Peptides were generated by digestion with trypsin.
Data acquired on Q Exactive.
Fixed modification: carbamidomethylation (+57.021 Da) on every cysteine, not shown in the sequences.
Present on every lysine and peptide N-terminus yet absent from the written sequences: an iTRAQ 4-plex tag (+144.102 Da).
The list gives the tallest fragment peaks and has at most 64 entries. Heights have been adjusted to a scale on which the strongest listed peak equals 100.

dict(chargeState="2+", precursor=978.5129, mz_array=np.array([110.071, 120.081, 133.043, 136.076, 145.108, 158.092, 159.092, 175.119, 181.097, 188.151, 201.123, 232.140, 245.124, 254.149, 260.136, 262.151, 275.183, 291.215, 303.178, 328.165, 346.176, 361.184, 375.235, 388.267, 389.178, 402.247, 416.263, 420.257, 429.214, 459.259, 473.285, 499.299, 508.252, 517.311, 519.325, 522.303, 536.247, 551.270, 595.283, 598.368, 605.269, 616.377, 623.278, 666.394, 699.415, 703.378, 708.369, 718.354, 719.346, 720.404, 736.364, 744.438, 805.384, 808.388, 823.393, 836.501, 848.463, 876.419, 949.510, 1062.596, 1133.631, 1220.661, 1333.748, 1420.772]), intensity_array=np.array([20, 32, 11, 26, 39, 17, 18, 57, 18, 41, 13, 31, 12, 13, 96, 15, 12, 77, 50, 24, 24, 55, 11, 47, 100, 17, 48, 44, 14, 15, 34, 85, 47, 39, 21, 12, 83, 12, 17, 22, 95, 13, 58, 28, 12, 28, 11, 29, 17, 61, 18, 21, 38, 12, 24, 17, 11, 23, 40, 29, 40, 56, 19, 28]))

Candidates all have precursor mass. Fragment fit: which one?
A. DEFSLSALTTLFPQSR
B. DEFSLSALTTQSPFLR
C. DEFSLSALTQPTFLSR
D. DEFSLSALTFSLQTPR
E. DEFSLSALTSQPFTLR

The answer is C.

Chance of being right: 99%
Matched peaks: 120.08 F immonium, 145.11 whole tag, 158.09 y1-NH3, 175.12 y1, 201.12 int. SL, 232.14 a1, 245.12 y2-NH3, 260.14 b1, 262.15 y2, 328.17 int. PTF-H2O, 346.18 int. PTF, 361.18 a2, 375.24 y3, 389.18 b2, 459.26 int. PTFL, 508.25 a3, 522.30 y4, 536.25 b3, 595.28 a4, 605.27 b4-H2O, 623.28 b4, 703.38 y6-NH3, 708.37 a5, 718.35 b5-H2O, 720.40 y6, 736.36 b5, 805.38 b6-H2O, 823.39 b6, 848.46 y7, 876.42 b7-H2O, 949.51 y8, 1062.60 y9, 1133.63 y10, 1220.66 y11, 1333.75 y12, 1420.77 y13